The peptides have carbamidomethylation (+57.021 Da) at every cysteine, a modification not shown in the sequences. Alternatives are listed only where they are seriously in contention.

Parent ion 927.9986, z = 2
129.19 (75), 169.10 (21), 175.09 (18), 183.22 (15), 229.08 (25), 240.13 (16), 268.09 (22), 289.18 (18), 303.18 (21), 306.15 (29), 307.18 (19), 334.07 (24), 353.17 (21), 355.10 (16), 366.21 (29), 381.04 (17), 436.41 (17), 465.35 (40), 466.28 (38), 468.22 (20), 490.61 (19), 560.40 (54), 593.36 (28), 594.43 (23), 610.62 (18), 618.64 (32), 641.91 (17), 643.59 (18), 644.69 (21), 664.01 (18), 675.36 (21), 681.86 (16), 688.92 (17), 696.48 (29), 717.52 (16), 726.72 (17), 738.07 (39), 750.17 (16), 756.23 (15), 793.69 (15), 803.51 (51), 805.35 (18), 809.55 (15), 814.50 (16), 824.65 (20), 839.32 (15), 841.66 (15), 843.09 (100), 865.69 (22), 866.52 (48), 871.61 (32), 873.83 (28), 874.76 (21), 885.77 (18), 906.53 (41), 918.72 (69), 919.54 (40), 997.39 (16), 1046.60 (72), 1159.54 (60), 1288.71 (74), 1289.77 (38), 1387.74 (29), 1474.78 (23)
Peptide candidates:
* LGPLSVEIQDKDSAVGAR (99%)
Formula: C79H135N23O28; Monoisotopic mass: 1853.9847 Da; Mass error: -1.1 ppm; Bond coverage: 13 of 17; Measured neutral mass: 1853.983 Da; Residues whose order the peaks leave open: Q9-D10, S13-V15, G16-A17
Peak assignments: 175.09 is y_1; 303.18 is y_3; 560.40 is y_6; 675.36 is y_7; 803.51 is y_8; 1046.60 is y_10; 1159.54 is y_11; 1288.71 is y_12; 1387.74 is y_13; 1474.78 is y_14; 738.07 is y_14++; 843.09 is y_16++; 871.61 is y_17++; 268.09 is b_3; 468.22 is b_5; 696.48 is b_7; 809.55 is b_8; 240.13 is a_3; 1289.77 is y_12 iso1

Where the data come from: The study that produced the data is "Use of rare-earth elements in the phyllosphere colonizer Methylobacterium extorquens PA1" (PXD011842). The sample analysed here came from Methylorubrum extorquens PA1. Recorded for this sample: strain: PA1; material: bacterial cells. Enzymatic digestion was performed using trypsin. Acquisition details: instrument Orbitrap Fusion, fragmentation HCD. MS2 resolution: low (0.5 m/z tolerance).